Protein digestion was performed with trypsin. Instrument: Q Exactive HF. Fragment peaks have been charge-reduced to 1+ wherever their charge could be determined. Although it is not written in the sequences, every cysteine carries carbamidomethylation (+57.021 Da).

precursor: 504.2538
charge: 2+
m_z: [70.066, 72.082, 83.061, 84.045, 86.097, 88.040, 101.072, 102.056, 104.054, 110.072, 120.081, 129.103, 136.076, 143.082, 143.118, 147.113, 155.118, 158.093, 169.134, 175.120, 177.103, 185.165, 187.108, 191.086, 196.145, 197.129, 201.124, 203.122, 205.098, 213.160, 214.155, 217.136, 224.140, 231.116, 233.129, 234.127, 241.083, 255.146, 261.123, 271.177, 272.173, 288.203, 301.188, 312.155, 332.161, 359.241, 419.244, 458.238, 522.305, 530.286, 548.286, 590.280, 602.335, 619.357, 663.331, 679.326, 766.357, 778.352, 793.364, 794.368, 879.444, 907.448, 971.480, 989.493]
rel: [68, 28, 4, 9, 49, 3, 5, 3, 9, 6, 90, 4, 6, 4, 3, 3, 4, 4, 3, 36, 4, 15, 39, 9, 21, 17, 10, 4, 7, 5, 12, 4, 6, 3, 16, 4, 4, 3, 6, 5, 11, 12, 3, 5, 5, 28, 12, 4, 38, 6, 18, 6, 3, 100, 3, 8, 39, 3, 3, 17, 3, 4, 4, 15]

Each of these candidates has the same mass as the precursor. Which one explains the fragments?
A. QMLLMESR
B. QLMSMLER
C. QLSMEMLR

Select C (QLSMEMLR).

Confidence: firm, 99%
Ion assignments:
mz,ion
84.045,immonium E-H2O
86.097,immonium L/I
101.072,a1
102.056,immonium E
104.054,immonium M
158.093,y1-NH3
175.120,y1
214.155,a2
224.140,b2-H2O
271.177,y2-NH3
288.203,y2
301.188,a3
312.155,b3-NH3
332.161,internal LSM
419.244,y3
548.286,y4
679.326,y5
766.357,y6
879.444,y7